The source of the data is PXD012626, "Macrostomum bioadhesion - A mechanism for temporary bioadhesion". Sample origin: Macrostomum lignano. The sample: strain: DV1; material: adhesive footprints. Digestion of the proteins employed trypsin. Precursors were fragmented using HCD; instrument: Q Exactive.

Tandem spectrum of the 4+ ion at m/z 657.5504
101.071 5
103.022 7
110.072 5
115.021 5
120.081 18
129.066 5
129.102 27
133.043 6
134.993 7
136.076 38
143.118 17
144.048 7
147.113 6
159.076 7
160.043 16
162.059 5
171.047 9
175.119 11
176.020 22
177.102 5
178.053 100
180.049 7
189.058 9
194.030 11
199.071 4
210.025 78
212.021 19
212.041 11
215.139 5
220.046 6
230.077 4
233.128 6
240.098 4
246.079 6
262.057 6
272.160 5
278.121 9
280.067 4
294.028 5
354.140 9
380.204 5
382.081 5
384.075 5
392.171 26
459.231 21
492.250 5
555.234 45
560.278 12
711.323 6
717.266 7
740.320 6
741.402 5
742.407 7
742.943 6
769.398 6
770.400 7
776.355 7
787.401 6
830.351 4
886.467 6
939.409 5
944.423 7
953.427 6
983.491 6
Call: [Carbamidomethyl]-GSANHYTVGIDDVKESDAGVYGC[Carbamidomethyl]R (unlikely, 20%); or GSANH[Carbamidomethyl]YTVGIDDVKESDAGVYGC[Carbamidomethyl]R (unlikely, 15%)
These differ only in where the modification sits.
Labelled peaks under the best match: [(175.119, "y1+"), (392.171, "y3+"), (555.234, "y4+"), (278.121, "y4++"), (711.323, "y6+"), (944.423, "b9+"), (110.072, "imm(H)"), (133.043, "imm(C(cam))"), (136.076, "imm(Y)")]